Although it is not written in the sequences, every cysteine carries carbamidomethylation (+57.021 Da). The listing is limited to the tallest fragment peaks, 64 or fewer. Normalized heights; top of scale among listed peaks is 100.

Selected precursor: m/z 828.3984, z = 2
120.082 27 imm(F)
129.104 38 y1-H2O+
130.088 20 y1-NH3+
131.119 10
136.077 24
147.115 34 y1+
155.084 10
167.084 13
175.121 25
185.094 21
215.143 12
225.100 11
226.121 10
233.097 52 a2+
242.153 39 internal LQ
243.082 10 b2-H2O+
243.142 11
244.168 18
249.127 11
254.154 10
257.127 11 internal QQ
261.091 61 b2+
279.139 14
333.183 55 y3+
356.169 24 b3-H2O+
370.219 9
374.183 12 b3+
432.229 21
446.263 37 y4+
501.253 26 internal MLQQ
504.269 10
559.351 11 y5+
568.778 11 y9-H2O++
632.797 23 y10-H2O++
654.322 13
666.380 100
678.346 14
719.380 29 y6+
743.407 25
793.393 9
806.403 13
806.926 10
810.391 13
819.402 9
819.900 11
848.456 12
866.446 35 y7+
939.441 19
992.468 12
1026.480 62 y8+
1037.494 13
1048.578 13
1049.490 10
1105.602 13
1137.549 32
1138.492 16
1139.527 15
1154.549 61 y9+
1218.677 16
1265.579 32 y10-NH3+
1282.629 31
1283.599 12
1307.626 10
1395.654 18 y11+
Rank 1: EMLQQCFCIIGEK
Probability correct: 99%
Elemental formula: C70H114N18O22S3
Mass error: +18.4 ppm
Bonds covered: 10 of 12
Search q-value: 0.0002
Source protein: Caspase activity and apoptosis inhibitor 1 (CAAP1, Q9H8G2)
Position in protein: 145-157
Taxon: Homo sapiens
Stretches of unproven order: E1-M2, G11-E12

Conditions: Taxonomy: Homo sapiens. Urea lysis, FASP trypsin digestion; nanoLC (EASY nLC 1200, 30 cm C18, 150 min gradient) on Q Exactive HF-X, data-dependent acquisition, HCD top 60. Sample conditions: strain: HK-2; material: cells. The digestion used trypsin. Fragmentation method: HCD.